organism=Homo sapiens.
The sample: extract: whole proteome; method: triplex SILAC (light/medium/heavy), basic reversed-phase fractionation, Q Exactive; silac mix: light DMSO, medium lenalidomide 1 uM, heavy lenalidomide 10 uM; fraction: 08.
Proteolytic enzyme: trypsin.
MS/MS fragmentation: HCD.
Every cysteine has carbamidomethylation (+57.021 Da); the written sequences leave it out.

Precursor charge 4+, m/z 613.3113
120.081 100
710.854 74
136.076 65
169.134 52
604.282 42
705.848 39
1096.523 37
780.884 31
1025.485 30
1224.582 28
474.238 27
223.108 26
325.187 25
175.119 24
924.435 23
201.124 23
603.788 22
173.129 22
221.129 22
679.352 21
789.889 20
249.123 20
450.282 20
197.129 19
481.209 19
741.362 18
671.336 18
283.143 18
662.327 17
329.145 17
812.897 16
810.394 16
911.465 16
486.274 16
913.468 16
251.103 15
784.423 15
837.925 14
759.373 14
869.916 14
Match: ISYFTFIGTPVQATNMNDFKR - firm, 99%
Modifications: none
Molecular formula: C112H168N28O32S
Monoisotopic mass: 2449.2100 Da
Precursor error: +2.5 ppm
Intensity explained: 83%
Bonds covered: 13 of 20
From protein: Thioredoxin-like protein 1 (TXNL1, O43396)
Position in protein: 260-280
Neutral mass: 2449.216 Da
Order not fixed by the main ion series: I1-S2, Y3-F6, G8-T9, N17-D18, F19-K20
Fragment annotation:
120.081 100 "imm. F"
710.854 74 "y12++"
136.076 65 "imm. Y"
169.134 52 "int PV-CO"
604.282 42 "y10-NH3++"
705.848 39 "none"
1096.523 37 "y9"
780.884 31 "y14-H2O++"
1025.485 30 "y8"
1224.582 28 "y10"
474.238 27 "y12+++"
223.108 26 "int SY-CO"
325.187 25 "int PVQ"
175.119 24 "y1"
924.435 23 "y7"
201.124 23 "b2"
603.788 22 "y10-H2O++"
173.129 22 "a2"
221.129 22 "int FT-CO"
679.352 21 "y5"
789.889 20 "y14++"
249.123 20 "int FT"
450.282 20 "y3"
197.129 19 "int PV"
481.209 19 "none"
741.362 18 "b6-H2O"
671.336 18 "none"
283.143 18 "none"
662.327 17 "y11++"
329.145 17 "none"
812.897 16 "none"
810.394 16 "y6"
911.465 16 "b8-H2O"
486.274 16 "none"
913.468 16 "none"
251.103 15 "int SY"
784.423 15 "none"
837.925 14 "y15-NH3++"
759.373 14 "b6"
869.916 14 "none"